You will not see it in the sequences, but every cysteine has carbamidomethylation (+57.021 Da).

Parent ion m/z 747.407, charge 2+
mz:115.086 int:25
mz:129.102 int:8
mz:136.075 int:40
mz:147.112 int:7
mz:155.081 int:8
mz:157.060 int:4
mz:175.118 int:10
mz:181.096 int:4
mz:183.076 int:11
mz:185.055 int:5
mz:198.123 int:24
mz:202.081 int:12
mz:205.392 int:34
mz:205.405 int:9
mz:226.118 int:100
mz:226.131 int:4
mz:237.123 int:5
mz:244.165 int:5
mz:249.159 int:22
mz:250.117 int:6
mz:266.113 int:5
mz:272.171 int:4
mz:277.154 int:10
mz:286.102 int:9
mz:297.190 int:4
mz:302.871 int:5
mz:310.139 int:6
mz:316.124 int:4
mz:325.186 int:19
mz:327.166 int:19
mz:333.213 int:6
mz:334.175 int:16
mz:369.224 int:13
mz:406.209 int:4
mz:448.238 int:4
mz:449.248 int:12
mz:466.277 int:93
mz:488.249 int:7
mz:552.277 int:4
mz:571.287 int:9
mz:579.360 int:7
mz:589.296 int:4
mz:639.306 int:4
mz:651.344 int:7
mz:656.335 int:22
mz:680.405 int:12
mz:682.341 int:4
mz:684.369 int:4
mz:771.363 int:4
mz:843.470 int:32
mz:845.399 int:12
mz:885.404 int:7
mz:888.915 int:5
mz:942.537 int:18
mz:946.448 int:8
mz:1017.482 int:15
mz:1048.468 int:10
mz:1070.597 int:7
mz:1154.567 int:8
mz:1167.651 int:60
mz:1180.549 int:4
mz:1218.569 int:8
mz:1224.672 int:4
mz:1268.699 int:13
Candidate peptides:
1. [Delta:H(2)C(2)]-AQTPQVYTIPPPR, 90%
Calculated monoisotopic mass: 1492.8038 Da; Explained intensity: 59%; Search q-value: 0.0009; Measured neutral mass: 1492.799 Da
Annotation:
y1 175.118
y2 272.171
y3 369.224
y4 466.277
y5 579.360
y6 680.405
y7 843.470
y8 942.537
y9 1070.597
y10 1167.651
y11 1268.699
b2 226.118
b3 327.166
b5 552.277
b6 651.344
y4-NH3 449.248
b3-NH3 310.139
b4-H2O 406.209
a2 198.123
int(PQV) 325.186
int(PQVY) 488.249
int(PQVYT) 589.296
Y immonium 136.075

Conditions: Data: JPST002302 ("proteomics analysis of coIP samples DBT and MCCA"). Taxonomy: Mus musculus. Conditions of this sample: genotype: wild type; treatment: IgG control pull-down. The proteins underwent trypsin digestion. The spectra come from Q Exactive, and fragmentation was by HCD.